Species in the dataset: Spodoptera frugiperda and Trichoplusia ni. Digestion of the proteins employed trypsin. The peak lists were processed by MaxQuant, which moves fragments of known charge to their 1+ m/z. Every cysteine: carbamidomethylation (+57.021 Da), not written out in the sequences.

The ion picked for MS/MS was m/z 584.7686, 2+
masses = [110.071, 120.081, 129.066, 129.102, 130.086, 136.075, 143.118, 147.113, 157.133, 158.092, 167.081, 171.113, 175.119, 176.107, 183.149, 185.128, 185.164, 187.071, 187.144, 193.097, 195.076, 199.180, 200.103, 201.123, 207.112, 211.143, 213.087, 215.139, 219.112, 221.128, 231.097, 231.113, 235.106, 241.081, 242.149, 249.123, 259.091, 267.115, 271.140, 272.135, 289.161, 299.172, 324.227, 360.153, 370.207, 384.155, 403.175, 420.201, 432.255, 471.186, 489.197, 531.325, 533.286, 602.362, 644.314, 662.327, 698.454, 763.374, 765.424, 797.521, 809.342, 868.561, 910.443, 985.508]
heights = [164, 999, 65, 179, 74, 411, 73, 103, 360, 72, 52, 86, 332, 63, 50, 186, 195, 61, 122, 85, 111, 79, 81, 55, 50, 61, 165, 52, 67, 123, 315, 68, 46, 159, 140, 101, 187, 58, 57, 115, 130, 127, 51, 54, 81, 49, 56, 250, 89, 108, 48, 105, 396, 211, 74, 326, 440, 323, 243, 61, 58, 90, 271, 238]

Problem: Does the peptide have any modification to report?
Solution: The answer is no.

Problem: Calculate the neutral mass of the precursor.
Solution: Result 1167.523 Da; calc: (m/z − 1.00728) × 2.

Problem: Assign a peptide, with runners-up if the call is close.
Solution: EEFTELMNR (99%)

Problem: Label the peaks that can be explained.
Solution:
m/z 175.119: y1+
m/z 289.161: y2+
m/z 420.201: y3+
m/z 533.286: y4+
m/z 662.327: y5+
m/z 763.374: y6+
m/z 910.443: y7+
m/z 259.091: b2+
m/z 158.092: y1-NH3+
m/z 272.135: y2-NH3+
m/z 403.175: y3-NH3+
m/z 644.314: y5-H2O+
m/z 241.081: b2-H2O+
m/z 489.197: b4-H2O+
m/z 231.097: a2+
m/z 221.128: internal FT-CO
m/z 231.113: internal FT-H2O
m/z 249.123: internal FT
m/z 120.081: immonium F